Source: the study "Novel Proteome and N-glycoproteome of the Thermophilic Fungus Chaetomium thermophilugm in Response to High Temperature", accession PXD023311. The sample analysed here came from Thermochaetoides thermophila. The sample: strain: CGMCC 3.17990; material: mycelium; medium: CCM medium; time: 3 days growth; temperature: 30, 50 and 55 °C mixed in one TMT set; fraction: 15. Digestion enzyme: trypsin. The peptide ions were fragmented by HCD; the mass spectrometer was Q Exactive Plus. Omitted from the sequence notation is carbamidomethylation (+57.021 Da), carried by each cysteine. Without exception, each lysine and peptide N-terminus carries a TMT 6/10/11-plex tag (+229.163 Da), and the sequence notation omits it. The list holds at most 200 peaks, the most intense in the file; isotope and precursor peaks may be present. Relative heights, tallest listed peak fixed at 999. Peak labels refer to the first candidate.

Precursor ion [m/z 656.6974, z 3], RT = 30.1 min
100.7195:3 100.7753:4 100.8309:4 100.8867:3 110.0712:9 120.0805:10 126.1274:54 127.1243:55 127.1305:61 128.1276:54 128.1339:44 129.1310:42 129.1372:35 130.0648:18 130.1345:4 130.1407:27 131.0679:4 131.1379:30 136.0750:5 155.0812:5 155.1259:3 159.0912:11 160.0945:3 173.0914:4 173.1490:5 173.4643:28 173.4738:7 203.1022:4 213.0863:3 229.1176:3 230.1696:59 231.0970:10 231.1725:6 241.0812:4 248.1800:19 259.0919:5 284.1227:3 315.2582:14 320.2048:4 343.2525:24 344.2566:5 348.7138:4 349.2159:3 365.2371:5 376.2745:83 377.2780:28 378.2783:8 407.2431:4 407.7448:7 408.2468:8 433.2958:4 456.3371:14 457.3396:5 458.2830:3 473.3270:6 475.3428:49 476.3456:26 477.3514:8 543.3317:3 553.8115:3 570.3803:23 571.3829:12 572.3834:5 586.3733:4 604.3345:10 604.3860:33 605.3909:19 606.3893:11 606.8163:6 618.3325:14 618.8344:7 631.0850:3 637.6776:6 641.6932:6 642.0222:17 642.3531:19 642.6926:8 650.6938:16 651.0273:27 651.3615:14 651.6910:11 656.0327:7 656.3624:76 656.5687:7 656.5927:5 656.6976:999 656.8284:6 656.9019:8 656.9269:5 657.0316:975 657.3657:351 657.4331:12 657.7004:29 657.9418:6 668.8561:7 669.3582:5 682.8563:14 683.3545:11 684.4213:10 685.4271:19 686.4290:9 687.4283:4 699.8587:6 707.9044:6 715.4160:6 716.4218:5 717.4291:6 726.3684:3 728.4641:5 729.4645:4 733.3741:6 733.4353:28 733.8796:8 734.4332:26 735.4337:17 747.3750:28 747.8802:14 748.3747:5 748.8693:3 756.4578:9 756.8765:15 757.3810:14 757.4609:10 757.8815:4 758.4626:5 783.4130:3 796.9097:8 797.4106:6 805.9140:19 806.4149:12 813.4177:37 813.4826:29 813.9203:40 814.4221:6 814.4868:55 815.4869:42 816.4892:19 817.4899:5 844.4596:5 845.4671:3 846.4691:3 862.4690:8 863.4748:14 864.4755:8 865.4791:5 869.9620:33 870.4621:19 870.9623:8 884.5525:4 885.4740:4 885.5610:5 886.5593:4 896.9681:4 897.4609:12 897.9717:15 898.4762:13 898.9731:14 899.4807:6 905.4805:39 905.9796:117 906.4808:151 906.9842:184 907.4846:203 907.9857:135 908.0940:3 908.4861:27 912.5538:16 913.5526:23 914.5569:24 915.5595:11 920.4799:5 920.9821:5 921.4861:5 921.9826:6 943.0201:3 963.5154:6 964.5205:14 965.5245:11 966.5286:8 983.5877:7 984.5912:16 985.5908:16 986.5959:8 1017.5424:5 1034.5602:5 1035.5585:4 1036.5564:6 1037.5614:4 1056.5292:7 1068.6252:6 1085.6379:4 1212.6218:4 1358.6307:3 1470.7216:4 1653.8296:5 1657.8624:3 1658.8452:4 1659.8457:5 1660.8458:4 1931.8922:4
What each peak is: 376.2745 [y1], 475.3428 [y2], 604.3860 [y3], 733.4353 [y4], 1056.5292 [y7], 1212.6218 [y9], 606.8163 [y9²⁺], 699.8587 [y10²⁺], 756.8765 [y11²⁺], 813.4177 [y12²⁺], 343.2525 [b1], 456.3371 [b2], 570.3803 [b3], 756.4578 [b4], 813.4826 [b5], 912.5538 [b6], 983.5877 [b7], 586.3733 [y3-H2O], 715.4160 [y4-H2O], 315.2582 [a1], 728.4641 [a4], 884.5525 [a6], 650.6938 [precursor-H2O³⁺], 651.0273 [precursor-NH3³⁺], 656.6976 [precursor³⁺], 159.0912 [imm(W)], 230.1696 [cleaved tag], 126.1274 [reporter ion], 127.1243 [reporter ion], 127.1305 [reporter ion], 128.1276 [reporter ion], 128.1339 [reporter ion], 129.1310 [reporter ion], 129.1372 [reporter ion], 130.1345 [reporter ion], 130.1407 [reporter ion], 131.1379 [reporter ion], 160.0945 [imm(W)+i], 231.1725 [cleaved tag+i], 344.2566 [b1+i], 377.2780 [y1+i], 378.2783 [y1+2i], 457.3396 [b2+i], 476.3456 [y2+i], 477.3514 [y2+2i], 571.3829 [b3+i], 572.3834 [b3+2i], 605.3909 [y3+i], 606.3893 [y3+2i], 651.3615 [precursor-NH3³⁺+i], 651.6910 [precursor-NH3³⁺+2i], 716.4218 [y4-H2O+i], 729.4645 [a4+i], 734.4332 [y4+i], 735.4337 [y4+2i], 757.3810 [y11²⁺+i], 757.8815 [y11²⁺+2i], 813.9203 [y12²⁺+i], 814.4221 [y12²⁺+2i]
Candidates, best first:
* IINWGVATEEEVK with a sodium ion in place of a proton (+21.982 Da) (unlocalised) (90%)
Taxon: Chaetomium thermophilum; Neutral mass: 1967.070 Da